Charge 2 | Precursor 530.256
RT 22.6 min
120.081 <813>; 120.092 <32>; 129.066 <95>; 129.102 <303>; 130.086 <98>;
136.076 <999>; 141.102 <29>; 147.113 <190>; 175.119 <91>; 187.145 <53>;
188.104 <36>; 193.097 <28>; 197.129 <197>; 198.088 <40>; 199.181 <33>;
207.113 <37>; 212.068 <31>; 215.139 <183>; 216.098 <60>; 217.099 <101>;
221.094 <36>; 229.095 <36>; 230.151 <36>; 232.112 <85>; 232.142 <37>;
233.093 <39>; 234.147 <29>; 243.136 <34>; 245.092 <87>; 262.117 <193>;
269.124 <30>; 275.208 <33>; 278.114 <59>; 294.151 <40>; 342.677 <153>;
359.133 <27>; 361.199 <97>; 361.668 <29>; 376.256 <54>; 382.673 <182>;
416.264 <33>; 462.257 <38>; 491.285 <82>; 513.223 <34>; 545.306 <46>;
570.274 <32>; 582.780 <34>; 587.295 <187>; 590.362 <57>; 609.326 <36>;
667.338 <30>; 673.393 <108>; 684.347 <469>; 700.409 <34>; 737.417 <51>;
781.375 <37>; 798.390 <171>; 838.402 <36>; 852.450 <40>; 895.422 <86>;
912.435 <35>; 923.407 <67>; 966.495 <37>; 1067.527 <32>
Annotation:
mz,ion
175.119,y1+
361.199,y2+
587.295,y4+
294.151,y4++
684.347,y5+
342.677,y5++
798.390,y6+
912.435,y7+
262.117,b2+
570.274,b5+
245.092,b2-NH3+
359.133,b3-NH3+
120.081,imm F
Best hit: FNNPPEWR
Match probability: 99%
Modifications: none; Theoretical neutral mass: 1058.4934 Da; Bond coverage: 7 of 7
Likely co-fragmented peptide: EIYNTNDFVDTKK, charge 3, m/z 529.60; its peaks: y1+ 147.113, b2+ 243.136, y2+ 275.208, y3+ 376.256, y4+ 491.285, y6+ 737.417, y7+ 852.450, y8+ 966.495

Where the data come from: The protease used was trypsin. Fragmentation type: HCD.